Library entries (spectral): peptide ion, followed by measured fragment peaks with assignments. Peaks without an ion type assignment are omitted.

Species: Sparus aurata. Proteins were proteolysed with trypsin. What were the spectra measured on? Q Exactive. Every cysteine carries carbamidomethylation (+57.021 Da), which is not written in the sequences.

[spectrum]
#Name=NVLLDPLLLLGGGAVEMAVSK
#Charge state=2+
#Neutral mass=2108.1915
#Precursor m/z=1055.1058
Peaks
147.112|8% y1; 183.148|18% int. PL-CO; 185.164|6% int. VL-CO; 186.123|76% a2
201.122|17% int. LD-CO; 211.143|18% int. PL; 213.158|8% int. VL; 214.117|95% b2
227.174|6% int. LL; 228.133|6% int. LGG; 229.117|17% int. LD; 234.144|20% y2
299.206|13% a3; 324.226|28% int. PLL; 326.169|11% int. LDP; 327.201|92% b3
342.201|28% int. LLD; 404.249|16% y4; 437.310|16% int. PLLL; 439.254|15% int. LLDP
440.285|10% b4; 535.289|15% y5; 550.394|10% int. PLLLL; 555.312|12% b5
652.363|7% b6; 664.330|11% y6; 763.396|12% y7; 765.448|12% b7
861.507|8% b8-NH3; 878.532|17% b8; 891.456|12% y9; 948.477|32% y10
991.614|13% b9; 1005.497|100% y11; 1118.581|62% y12; 1231.663|45% y13
1344.752|16% y14; 1457.836|7% y15; 1554.884|66% y16; 1669.912|33% y17
1783.001|9% y18; 1783.990|11% y18+i
Reliability: firm, 99%

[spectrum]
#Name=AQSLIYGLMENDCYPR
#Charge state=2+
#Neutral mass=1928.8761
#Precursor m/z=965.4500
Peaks
136.075|62% Y immonium; 175.118|26% y1; 200.102|33% b2; 269.123|63% b3-H2O
287.133|45% b3; 314.206|18% int. SLI; 382.206|27% b4-H2O; 400.216|26% b4
595.263|35% y4; 1084.410|43% y8; 1254.520|100% y10; 1417.580|95% y11
1530.657|38% y12
Reliability: firm, 99%

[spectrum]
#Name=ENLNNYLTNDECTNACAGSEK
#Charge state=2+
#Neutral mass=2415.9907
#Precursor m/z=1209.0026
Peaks
226.081|32% b2-H2O; 244.092|44% b2; 339.167|23% b3-H2O; 420.208|60% y4
491.245|54% y5; 567.250|27% b5-H2O; 568.234|23% b5-NH3; 651.275|64% y6
722.311|35% y7; 730.315|65% b6-H2O; 731.303|31% b6-NH3; 748.324|27% b6
836.355|31% y8; 937.399|32% y9; 1097.435|40% y10; 1226.481|51% y11
1341.499|52% y12; 1455.538|44% y13; 1556.591|100% y14; 1652.662|26% y15-NH3
1669.672|79% y15
Reliability: firm, 99%